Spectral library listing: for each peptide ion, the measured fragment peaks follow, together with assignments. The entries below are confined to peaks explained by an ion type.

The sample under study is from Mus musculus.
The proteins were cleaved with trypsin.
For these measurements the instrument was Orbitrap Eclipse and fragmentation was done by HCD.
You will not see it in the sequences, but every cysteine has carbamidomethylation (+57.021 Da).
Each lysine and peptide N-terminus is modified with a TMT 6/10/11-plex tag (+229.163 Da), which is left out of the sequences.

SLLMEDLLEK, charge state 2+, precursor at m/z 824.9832
(1273.688,5) b9;
(1219.671,5) y8;
(1144.644,6) b8;
(1106.594,8) y7;
(1031.561,12) b7;
(975.553,6) y6;
(918.477,33) b6;
(846.507,8) y5;
(803.452,5) b5;
(731.485,15) y4;
(674.408,10) b4;
(618.402,9) y3;
(543.369,23) b3;
(515.375,4) a3;
(505.318,11) y2;
(430.286,24) b2;
(402.291,10) a2;
(376.275,52) y1;
(317.202,26) b1;
(289.207,8) a1;
(230.170,100) intact tag
Conf.: 99%

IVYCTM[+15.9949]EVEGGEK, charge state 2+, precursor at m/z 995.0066
(1320.625,1) y10-CH4SO;
(1177.609,1) b8-CH4SO;
(1160.594,2) y9-CH4SO;
(1078.542,4) b7-CH4SO;
(1059.550,2) y8-CH4SO;
(976.513,2) y7;
(958.500,1) y7-H2O;
(949.499,3) b6-CH4SO;
(866.463,4) b5;
(847.471,4) y6;
(838.468,3) a5;
(765.416,6) b4;
(748.402,7) y5;
(737.420,5) a4;
(730.392,2) y5-H2O;
(619.361,13) y4;
(605.385,11) b3;
(577.390,5) a3;
(562.339,5) y3;
(505.318,3) y2;
(442.322,32) b2;
(423.170,1) int VYC;
(414.327,6) a2;
(376.275,15) y1;
(343.254,44) b1;
(324.101,2) int YC;
(315.259,31) a1;
(263.139,2) int VY;
(262.085,1) int CT;
(235.144,1) int VY-CO;
(230.170,100) intact tag;
(136.076,3) immonium Y;
(133.043,2) immonium C(cam)
Conf.: 99%

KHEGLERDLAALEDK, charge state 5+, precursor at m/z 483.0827
(840.486,13) b11++ 13C;
(839.984,9) b11++;
(804.466,28) y5;
(768.949,10) b9++;
(760.435,7) b9-NH3++;
(712.406,15) b8++;
(703.893,32) b8-NH3++;
(620.345,43) y3;
(602.334,29) y3-H2O;
(587.428,5) b1;
(576.842,8) b6++;
(560.326,36) b11+++;
(536.647,53) b10+++;
(512.969,26) b9+++;
(512.321,5) b5++;
(491.302,87) y2;
(475.273,71) b8+++;
(455.779,6) b4++;
(436.931,4) b7+++;
(427.268,11) b3++;
(376.276,100) y1;
(362.747,12) b2++;
(294.217,7) b1++;
(246.155,5) y2++;
(230.170,51) intact tag;
(110.071,18) immonium H
Conf.: 99%

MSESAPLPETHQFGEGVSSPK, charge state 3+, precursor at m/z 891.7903
(1272.632,5) b10;
(1254.621,4) b10-H2O;
(1171.585,8) b9;
(1136.613,9) y9;
(989.545,8) y8;
(945.490,47) b7;
(917.495,19) a7;
(832.407,19) b6;
(803.482,10) y6;
(735.354,79) b5;
(717.343,13) b5-H2O;
(707.359,25) a5;
(664.317,51) b4;
(647.392,22) y4;
(646.306,10) b4-H2O;
(636.322,11) a4;
(593.267,6) int PETHQ;
(577.285,29) b3;
(560.360,12) y3;
(549.290,9) a3;
(473.328,70) y2;
(465.209,4) int PETH;
(448.243,11) b2;
(376.276,30) y1;
(367.172,7) int THQ;
(361.211,16) b1;
(333.216,7) a1;
(328.150,12) int PET;
(310.140,12) int PET-H2O;
(266.125,9) int HQ;
(244.093,6) int GEG;
(239.114,13) int TH;
(230.170,100) intact tag;
(227.102,19) int PE;
(221.103,4) int TH-H2O;
(211.144,5) int PL;
(211.119,6) int TH-CO;
(199.108,8) int PE-CO;
(187.071,4) int GE;
(183.149,5) int PL-CO;
(110.071,49) immonium H
Conf.: 99%

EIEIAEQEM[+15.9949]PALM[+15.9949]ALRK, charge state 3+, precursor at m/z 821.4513
(1254.639,4) b9-CH4SO;
(1171.603,10) b8;
(1080.707,16) y8-CH4SO;
(1042.560,8) b7;
(914.503,21) b6;
(799.534,5) y5-CH4SO;
(785.460,25) b5;
(714.423,27) b4;
(699.471,6) y4-NH3;
(686.428,7) a4;
(628.434,4) y3-NH3;
(601.339,48) b3;
(573.344,8) a3;
(515.350,5) y2-NH3;
(472.296,14) b2;
(444.302,8) a2;
(376.276,36) y1;
(359.213,34) b1;
(331.218,15) a1;
(230.170,100) intact tag
Conf.: 99%